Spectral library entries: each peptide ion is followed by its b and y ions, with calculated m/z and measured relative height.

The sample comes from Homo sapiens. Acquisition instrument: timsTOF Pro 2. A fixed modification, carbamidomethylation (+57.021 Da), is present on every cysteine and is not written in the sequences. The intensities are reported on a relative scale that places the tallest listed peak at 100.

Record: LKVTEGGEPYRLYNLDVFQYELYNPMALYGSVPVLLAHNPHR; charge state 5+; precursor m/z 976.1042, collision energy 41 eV
407.719:26 (b8++),409.231:9 (y3+),442.302:21 (b4+),
523.274:8 (y4+),571.345:29 (b5+),577.333:42 (y10++),
626.867:35 (y11++),628.366:7 (b6+),660.332:18 (y5+),
670.383:42 (y12++),672.370:36 (b12++),698.894:100 (y13++),
731.370:7 (y6+),780.426:7 (y14++),814.430:7 (b8+),
836.968:48 (y15++),872.486:32 (y16++),924.978:26 (b16++),
938.007:36 (y17++),957.538:7 (y8+),974.512:7 (b17++),
986.533:48 (y18++),1043.554:38 (y19++),1048.047:16 (b18++),
1074.547:28 (b10+),1112.076:40 (b19++),1125.086:14 (y20++),
1153.659:22 (y10+),1181.628:32 (y21++),1193.608:49 (b20++),
1252.727:7 (y11+),1258.129:9 (b21++),1314.671:8 (b22++),
1396.203:7 (b23++),1396.781:14 (y13+),1453.224:33 (b24++),
1465.245:15 (y25++)

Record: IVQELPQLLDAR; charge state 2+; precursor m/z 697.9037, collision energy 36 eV
246.156:19 (y2+),341.218:18 (b3+),361.183:12 (y3+),
470.261:39 (b4+),474.267:8 (y4+),583.345:24 (b5+),
587.351:12 (y5+),715.410:4 (y6+),808.456:9 (b7+),
812.462:100 (y7+),921.540:4 (b8+),925.547:40 (y8+),
1054.589:18 (y9+),1182.648:23 (y10+),1281.716:4 (y11+)

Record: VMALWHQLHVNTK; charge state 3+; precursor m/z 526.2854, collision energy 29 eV
231.116:9 (b2+),461.272:53 (y4+),488.770:100 (y8++),
581.809:38 (y9++),598.331:50 (y5+),638.352:74 (y10++),
665.348:22 (b11++),673.870:24 (y11++),711.415:47 (y6+),
739.390:43 (y12++),839.473:21 (y7+),976.532:8 (y8+),
1162.612:20 (y9+),1275.696:20 (y10+)

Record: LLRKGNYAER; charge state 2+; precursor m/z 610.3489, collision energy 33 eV
304.162:100 (y2+),375.199:17 (y3+),383.277:23 (b3+),
709.326:50 (y6+),837.421:20 (y7+),1045.579:69 (b9+)

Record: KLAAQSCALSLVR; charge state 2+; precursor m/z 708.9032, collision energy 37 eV
313.223:47 (b3+),384.261:8 (b4+),387.271:18 (y3+),
474.303:58 (y4+),512.319:16 (b5+),587.388:21 (y5+),
599.351:48 (b6+),658.425:19 (y6+),759.382:8 (b7+),
818.455:8 (y7+),905.487:16 (y8+),943.503:21 (b9+),
1033.546:34 (y9+),1104.583:8 (y10+),1175.620:100 (y11+),
1242.688:34 (b12+),1288.704:17 (y12+)

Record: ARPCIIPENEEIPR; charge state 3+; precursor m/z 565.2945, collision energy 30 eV
272.172:19 (y2+),356.202:31 (b6++),385.256:36 (y3+),
485.229:31 (b4+),492.243:19 (y8++),514.298:32 (y4+),
548.785:34 (y9++),598.313:100 (b5+),605.327:6 (y10++),
643.341:27 (y5+),711.397:57 (b6+),757.384:25 (y6+),
760.382:20 (b13++),886.427:23 (y7+),937.492:5 (b8+),
983.479:66 (y8+),1051.535:11 (b9+),1309.620:10 (b11+)

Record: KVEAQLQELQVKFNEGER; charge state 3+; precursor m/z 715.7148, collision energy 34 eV
228.171:13 (b2+),304.162:70 (y2+),335.200:45 (b6++),
357.213:23 (b3+),361.183:65 (y3+),399.229:11 (b7++),
428.250:13 (b4+),440.220:85 (y7++),463.751:64 (b8++),
489.754:22 (y8++),490.226:26 (y4+),520.293:71 (b9++),
553.783:24 (y9++),556.309:31 (b5+),584.322:48 (b10++),
604.269:69 (y5+),610.325:31 (y10++),669.393:100 (b6+),
738.876:32 (y12++),751.337:61 (y6+),771.438:36 (b13++),
795.418:58 (y13++),797.452:23 (b7+),859.447:37 (y14++),
879.432:64 (y7+),894.966:46 (y15++),921.491:51 (b16++),
926.494:53 (b8+),959.487:80 (y16++),978.500:54 (y8+),
1009.021:69 (y17++),1039.578:10 (b9+),1106.559:50 (y9+),
1167.637:34 (b10+),1219.643:10 (y10+),1348.686:23 (y11+),
1541.869:10 (b13+)

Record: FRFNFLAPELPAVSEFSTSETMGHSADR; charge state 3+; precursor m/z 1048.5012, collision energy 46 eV
437.695:91 (y8++),448.215:82 (y4+),502.217:15 (y9++),
545.733:56 (y10++),561.790:15 (b9++),565.288:45 (b4+),
596.257:35 (y11++),618.332:33 (b10++),639.773:17 (y12++),
642.295:89 (y6+),666.859:48 (b11++),702.377:68 (b12++),
712.357:35 (b5+),773.336:82 (y7+),795.427:35 (b14++),
825.441:74 (b6+),874.384:67 (y8+),896.478:67 (b7+),
954.923:79 (y18++),976.999:39 (b17++),1003.426:18 (y9+),
1090.458:76 (y10+),1122.573:100 (b9+),1124.513:74 (y21++),
1160.031:42 (y22++),1186.084:17 (b21++),1191.506:32 (y11+),
1235.657:38 (b10+),1278.538:33 (y12+),1348.644:15 (b24++),
1425.606:17 (y13+),1485.192:17 (b27++),1589.848:35 (b14+)

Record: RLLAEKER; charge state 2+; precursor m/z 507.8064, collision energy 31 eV
304.162:100 (y2+),383.277:22 (b3+),432.257:47 (y3+),
583.356:84 (b5+),632.336:49 (y5+),711.451:96 (b6+),
745.420:51 (y6+),840.494:43 (b7+),858.504:75 (y7+)

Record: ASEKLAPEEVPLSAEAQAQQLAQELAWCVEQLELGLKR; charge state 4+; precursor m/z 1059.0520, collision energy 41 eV
527.774:45 (b10++),600.335:23 (b6+),711.877:100 (b14++),
776.399:41 (b15++),875.947:12 (b17++),911.465:11 (b18++),
955.473:11 (b9+),1022.038:24 (y17++),1054.542:38 (b10+),
1195.614:24 (b23++),1206.639:11 (y20++),1242.157:11 (y21++),
1264.678:10 (b12+),1306.187:10 (y22++),1341.705:36 (y23++),
1352.195:46 (b26++),1406.227:51 (y24++),1422.747:36 (b14+),
1485.261:23 (y26++)

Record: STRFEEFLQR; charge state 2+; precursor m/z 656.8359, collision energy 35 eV
345.188:18 (b3+),416.262:100 (y3+),563.330:18 (y4+),
621.299:44 (b5+),692.373:22 (y5+),750.342:35 (b6+),
821.415:47 (y6+),897.410:20 (b7+),968.484:12 (y7+),
1010.494:35 (b8+),1138.553:32 (b9+)

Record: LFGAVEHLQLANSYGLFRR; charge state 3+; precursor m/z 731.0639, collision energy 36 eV
261.160:51 (b2+),318.181:100 (b3+),324.701:97 (y5++),
406.232:79 (y6++),488.287:11 (b5+),506.770:38 (y8++),
542.288:24 (y9++),591.373:11 (y4+),617.329:36 (b6+),
648.394:13 (y5+),662.860:11 (y11++),719.402:30 (y12++),
754.388:23 (b7+),787.931:50 (y13++),852.452:29 (y14++),
898.489:41 (y7+),901.987:47 (y15++),937.505:11 (y16++),
966.016:81 (y17++),1039.550:11 (y18++),1108.615:11 (b10+)

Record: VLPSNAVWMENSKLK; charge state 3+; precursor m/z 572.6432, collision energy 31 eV
425.229:37 (y7++),589.367:43 (y5+),718.409:21 (y6+),
752.385:100 (y13++),849.450:12 (y7+),1035.529:33 (y8+)

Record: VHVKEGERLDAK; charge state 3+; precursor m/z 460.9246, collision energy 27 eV
218.150:16 (y2+),237.135:47 (b2+),333.177:8 (y3+),
336.203:42 (b3+),459.238:48 (y8++),523.285:100 (y9++),
572.820:9 (y10++),582.312:16 (b10++),593.341:26 (b5+),
602.362:18 (y5+),617.831:25 (b11++),641.349:7 (y11++),
731.405:24 (y6+),788.426:21 (y7+),917.469:28 (y8+),
1045.564:30 (y9+),1144.632:7 (y10+),1163.617:7 (b10+)